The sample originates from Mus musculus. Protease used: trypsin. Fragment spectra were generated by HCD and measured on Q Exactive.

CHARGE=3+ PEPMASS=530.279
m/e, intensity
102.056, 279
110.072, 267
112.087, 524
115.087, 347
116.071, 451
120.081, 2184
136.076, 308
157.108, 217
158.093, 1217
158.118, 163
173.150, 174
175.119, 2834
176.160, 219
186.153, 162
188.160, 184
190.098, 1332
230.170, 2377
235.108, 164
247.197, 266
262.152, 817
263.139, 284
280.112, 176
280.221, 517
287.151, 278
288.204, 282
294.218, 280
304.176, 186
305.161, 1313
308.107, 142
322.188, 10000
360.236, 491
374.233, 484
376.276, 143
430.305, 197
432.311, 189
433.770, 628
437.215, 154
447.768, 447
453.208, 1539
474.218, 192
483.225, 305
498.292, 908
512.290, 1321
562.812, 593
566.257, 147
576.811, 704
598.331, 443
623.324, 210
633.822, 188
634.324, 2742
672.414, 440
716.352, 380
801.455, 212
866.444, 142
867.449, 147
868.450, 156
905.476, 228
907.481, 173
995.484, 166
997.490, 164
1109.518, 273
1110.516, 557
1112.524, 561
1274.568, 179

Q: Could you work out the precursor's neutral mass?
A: Subtract 1.00728 from the m/z and multiply the result by 3: 1587.815 Da.

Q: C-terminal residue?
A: Arginine, symbol R.

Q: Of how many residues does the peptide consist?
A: It contains 8 residues.

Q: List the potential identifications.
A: (tmt)-K(tmt)C(cam)FEEDFR
Est. probability: 99%

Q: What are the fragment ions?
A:
- y1 +R, 175.119
- y2 +F, 322.188
- y3 +D, 437.215
- y4 +E, 566.257
- b1²⁺ +(tmt)-K(tmt), 294.218
- b2²⁺ +C(cam), 374.233
- b3²⁺ +F, 447.768
- b4²⁺ +E, 512.290
- b5²⁺ +E, 576.811
- b6²⁺ +D, 634.324
- y1-H2O, 157.108
- y1-NH3, 158.093
- y2-H2O, 304.176
- y2-NH3, 305.161
- internal C(cam)F-CO, 280.112
- internal C(cam)F, 308.107
- immonium E, 102.056
- immonium R-NH3, 112.087
- immonium F, 120.081
- tag ion, 230.170

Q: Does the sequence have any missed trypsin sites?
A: Missed after K1; count 1.

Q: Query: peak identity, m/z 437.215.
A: That peak, m/z 437.215, is y3: the last 3 residues (DFR), charge 1+.

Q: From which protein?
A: Striatin-interacting protein 1 (Strip1, Q8C079), residues 99 to 106 (shared; other genes: 1).